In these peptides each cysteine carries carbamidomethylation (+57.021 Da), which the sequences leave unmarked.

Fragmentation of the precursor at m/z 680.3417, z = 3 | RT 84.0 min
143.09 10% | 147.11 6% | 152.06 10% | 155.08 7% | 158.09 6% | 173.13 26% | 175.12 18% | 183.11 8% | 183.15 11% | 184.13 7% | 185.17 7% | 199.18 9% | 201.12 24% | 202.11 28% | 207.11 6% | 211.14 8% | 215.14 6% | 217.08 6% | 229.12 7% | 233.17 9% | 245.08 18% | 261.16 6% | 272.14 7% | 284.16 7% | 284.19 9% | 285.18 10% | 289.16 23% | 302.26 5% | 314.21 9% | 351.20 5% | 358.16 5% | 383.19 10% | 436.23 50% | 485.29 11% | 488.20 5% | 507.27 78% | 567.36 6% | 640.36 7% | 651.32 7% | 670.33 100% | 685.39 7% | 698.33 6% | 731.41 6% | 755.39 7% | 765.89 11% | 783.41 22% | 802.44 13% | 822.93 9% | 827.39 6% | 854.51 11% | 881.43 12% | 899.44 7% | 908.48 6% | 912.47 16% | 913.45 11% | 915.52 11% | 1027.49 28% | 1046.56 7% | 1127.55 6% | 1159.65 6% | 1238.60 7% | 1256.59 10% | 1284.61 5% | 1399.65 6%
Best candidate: VTTAGPIDGSIDELYAFGGR, probability 0.99
PTMs: none; Intensity explained: 66%; Bonds covered: 12 of 19; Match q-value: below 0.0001; Source protein: Alkaline phosphatase (Esi_0016_0048, D7FLI4); Organism: Ectocarpus siliculosus; Observed mass: 2038.003 Da
Ion assignments: 155.08 = int GP, 158.09 = y1-NH3, 173.13 = a2, 175.12 = y1, 183.11 = b2-H2O, 183.15 = int PI-CO, 201.12 = b2, 211.14 = int PI, 217.08 = int DE-CO, 229.12 = int ID, 245.08 = int DE, 272.14 = y3-NH3, 284.16 = b3-H2O, 289.16 = y3, 358.16 = int IDE, 383.19 = int GPID, 436.23 = y4, 507.27 = y5, 640.36 = b7, 670.33 = y6, 755.39 = b8, 783.41 = y7, 881.43 = b10-H2O, 899.44 = b10, 912.47 = y8, 1027.49 = y9, 1127.55 = b12, 1238.60 = b13-H2O, 1256.59 = b13, 1284.61 = y12, 1399.65 = y13

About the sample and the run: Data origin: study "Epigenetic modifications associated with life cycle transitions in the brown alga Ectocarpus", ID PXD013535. Taxonomy: Ectocarpus siliculosus. Peptides were generated by digestion with trypsin. Which instrument and fragmentation? Q Exactive HF-X and HCD.